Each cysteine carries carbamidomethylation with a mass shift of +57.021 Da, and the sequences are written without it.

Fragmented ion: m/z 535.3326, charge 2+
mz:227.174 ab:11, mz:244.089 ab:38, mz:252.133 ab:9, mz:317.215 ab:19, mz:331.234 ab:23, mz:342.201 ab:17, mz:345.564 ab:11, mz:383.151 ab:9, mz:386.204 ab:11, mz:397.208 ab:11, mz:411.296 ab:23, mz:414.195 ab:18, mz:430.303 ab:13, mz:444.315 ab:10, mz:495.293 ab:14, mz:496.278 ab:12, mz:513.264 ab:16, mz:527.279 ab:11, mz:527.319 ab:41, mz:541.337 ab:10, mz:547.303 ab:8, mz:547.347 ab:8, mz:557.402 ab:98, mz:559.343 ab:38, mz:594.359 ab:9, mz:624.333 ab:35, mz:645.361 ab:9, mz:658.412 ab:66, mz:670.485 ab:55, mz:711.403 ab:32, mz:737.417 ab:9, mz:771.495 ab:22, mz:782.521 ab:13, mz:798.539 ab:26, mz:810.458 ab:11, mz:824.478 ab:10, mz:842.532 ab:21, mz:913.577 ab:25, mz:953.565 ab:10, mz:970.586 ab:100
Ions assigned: 331.234 y3, 444.315 y4, 557.402 y5, 670.485 y6, 798.539 y7, 913.577 y8, 970.586 y9, 513.264 b5, 810.458 b8, 953.565 y9-NH3, 383.151 b4-NH3, 227.174 IL internal, 244.089 DQ internal, 411.296 ILLA internal, 414.195 GDQI internal
Call: VGDQILLAIK
Estimated confidence: secure, 99%
Also possible: none close
Formula: C49H88N12O14
Precursor error: -3.4 ppm
Intensity explained: 51%
Backbone bonds with an ion: 8 of 9
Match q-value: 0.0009
From protein: Large ribosomal subunit protein uL14m (MRPL14, Q6P1L8)
Location: 69-78
Stretches of unproven order: I9-K10

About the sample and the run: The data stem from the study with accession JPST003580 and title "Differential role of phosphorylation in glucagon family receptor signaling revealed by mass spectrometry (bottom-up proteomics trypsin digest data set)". The sample was obtained from Homo sapiens. Conditions of this sample: strain: FreeStyle 293-F; material: cells; treatment: vehicle (DMSO); time: 10 min. enzyme=trypsin.